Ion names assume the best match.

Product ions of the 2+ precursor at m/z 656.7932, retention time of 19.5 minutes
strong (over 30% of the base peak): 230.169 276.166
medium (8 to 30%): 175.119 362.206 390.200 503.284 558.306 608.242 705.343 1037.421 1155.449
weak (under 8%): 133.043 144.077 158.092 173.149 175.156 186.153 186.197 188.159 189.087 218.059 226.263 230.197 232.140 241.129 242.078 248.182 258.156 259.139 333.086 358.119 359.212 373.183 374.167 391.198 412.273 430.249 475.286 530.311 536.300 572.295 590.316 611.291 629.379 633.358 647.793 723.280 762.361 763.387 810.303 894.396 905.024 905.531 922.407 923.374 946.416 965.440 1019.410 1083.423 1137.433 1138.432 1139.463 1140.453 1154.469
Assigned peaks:
- y1 +R, 175.119
- y2 +T, 276.166
- y5 +GC[+57.0215]D, 608.242
- y7 +SD, 810.303
- b1 +[+229.1629]-C[+57.0215], 390.200
- b2 +L, 503.284
- b3 +S, 590.316
- b4 +D, 705.343
- b5 +G, 762.361
- b7 +C[+57.0215]D, 1037.421
- y1-NH3, 158.092
- y2-H2O, 258.156
- y2-NH3, 259.139
- y3-H2O, 373.183
- y3-NH3, 374.167
- b7-H2O, 1019.410
- a1, 362.206
- a2, 475.286
- parent-H2O 2+, 647.793
- int(GC[+57.0215]), 218.059
- int(DGC[+57.0215]), 333.086
- imm C(cam), 133.043
- tag ion, 230.169
Hits:
#1 [+229.1629]-C[+57.0215]LSDGC[+57.0215]DTR [99%]
PTMs: a TMT 6/10/11-plex tag on the N-terminus, carbamidomethylation on C1 and carbamidomethylation on C6
Chemical formula: C47[13C]4H86N15[15N]O20S2
Theoretical neutral mass: 1311.5750 Da
Mass error: -2.4 ppm
Backbone bonds with an ion: 7 of 8
Taxon: Homo sapiens
Neutral mass: 1311.572 Da

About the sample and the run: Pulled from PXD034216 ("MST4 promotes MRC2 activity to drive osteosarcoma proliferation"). Taxonomy: Homo sapiens. Conditions of this sample: strain: SaOS-2; material: osteosarcoma cells; tmt mix: MST4 overexpression and empty vector control, three replicates each. Digestion protease: trypsin. Which instrument and fragmentation? Orbitrap Fusion and HCD.